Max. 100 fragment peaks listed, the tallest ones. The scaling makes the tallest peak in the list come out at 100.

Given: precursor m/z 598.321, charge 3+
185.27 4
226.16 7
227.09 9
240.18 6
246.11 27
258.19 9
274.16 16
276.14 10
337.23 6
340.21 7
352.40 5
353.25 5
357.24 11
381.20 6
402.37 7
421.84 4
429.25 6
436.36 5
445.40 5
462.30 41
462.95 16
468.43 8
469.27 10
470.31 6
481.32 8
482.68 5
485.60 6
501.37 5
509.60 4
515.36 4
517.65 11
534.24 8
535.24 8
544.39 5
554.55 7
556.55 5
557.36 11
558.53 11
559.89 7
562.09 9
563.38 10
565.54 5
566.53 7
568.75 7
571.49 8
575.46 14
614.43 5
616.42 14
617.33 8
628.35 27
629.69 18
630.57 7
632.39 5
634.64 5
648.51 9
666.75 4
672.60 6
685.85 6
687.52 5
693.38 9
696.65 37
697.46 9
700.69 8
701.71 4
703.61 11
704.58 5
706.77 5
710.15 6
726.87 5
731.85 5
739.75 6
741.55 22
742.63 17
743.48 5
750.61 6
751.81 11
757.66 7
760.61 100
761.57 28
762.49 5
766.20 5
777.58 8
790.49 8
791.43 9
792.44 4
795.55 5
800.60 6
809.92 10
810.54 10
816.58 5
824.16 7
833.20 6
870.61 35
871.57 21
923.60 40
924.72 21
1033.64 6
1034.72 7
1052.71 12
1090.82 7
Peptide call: C(pam)VKPEIEYGKLSVEK
Match confidence: 90%
Lower-ranked matches: none found
Mods: propionamide on C1 | Chemical formula: C80H133N19O25S | Bonds covered: 10 of 14 | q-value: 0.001 | Order not fixed by the main ion series: C1-V2, P4-E5, L11-V13
Identified fragments: 258.19 [y2-H2O]; 274.16 [b2]; 276.14 [y2]; 357.24 [y3-H2O]; 402.37 [b3]; 445.40 [y4-NH3]; 462.30 [y4 or y8^2]; 517.65 [b8^2]; 557.36 [y5-H2O]; 575.46 [y5]; 628.35 [b5]; 696.65 [y12^2]; 703.61 [y6]; 704.58 [y6 M+1]; 741.55 [b6]; 760.61 [y7 or y13^2]; 824.16 [b14^2]; 870.61 [b7]; 871.57 [b7 M+1]; 923.60 [y8]; 924.72 [y8 M+1]; 1033.64 [b8]; 1052.71 [y9]

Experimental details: The sample comes from Ovis aries. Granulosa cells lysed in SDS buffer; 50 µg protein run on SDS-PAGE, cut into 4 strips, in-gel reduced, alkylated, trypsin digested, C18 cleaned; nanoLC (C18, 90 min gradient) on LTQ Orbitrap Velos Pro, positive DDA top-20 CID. Conditions of this sample: strain: Ile-de-France; material: granulosa cells from preovulatory follicles; fraction: gel band 1. The protease used was trypsin. What were the spectra measured on? LTQ Orbitrap Velos. MS2 resolution: low (0.5 m/z tolerance).